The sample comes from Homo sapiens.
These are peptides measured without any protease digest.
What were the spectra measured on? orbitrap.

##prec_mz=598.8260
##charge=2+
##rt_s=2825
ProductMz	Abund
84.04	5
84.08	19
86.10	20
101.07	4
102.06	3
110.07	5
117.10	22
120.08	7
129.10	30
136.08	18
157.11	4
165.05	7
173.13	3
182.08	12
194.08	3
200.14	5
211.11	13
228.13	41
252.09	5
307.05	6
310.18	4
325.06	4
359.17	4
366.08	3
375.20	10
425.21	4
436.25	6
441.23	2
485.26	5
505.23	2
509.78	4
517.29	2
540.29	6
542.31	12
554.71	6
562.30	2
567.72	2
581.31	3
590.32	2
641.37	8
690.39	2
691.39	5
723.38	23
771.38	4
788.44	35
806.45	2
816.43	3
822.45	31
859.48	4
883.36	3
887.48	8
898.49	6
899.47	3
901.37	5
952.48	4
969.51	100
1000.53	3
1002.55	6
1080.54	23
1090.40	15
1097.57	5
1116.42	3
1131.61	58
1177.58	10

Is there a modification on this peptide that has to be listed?
No, none.

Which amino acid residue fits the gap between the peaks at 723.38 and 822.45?
Subtraction gives 99.07, which matches the residue mass of valine (V) (99.07).

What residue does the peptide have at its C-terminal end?
Y, that is, tyrosine.

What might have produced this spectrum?
VQFVGREAKY
Chance of being right: 99%
Other candidates: -

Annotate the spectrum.
84.04 -> E-18 immonium; 84.08 -> K-17 immonium; 101.07 -> Q immonium; 102.06 -> E immonium; 120.08 -> F immonium; 136.08 -> Y immonium; 182.08 -> y1; 200.14 -> a2; 211.11 -> b2-17; 228.13 -> b2; 310.18 -> y2; 375.20 -> b3; 485.26 -> y8^2+; 540.29 -> y9-18^2+; 590.32 -> prec-17^2+; 723.38 -> y6; 788.44 -> a7; 816.43 -> b7; 822.45 -> y7; 859.48 -> a8; 887.48 -> b8; 952.48 -> y8-17; 969.51 -> y8; 1080.54 -> y9-17; 1097.57 -> y9

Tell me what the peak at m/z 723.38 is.
The annotation at m/z 723.38 is y6, which stands for the last 6 residues (GREAKY), charge 1+.

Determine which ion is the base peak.
Assignment for m/z 969.51: y8, i.e. the last 8 residues (FVGREAKY), charge 1+.

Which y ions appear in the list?
y1, y2, y6, y7, y8 and y9.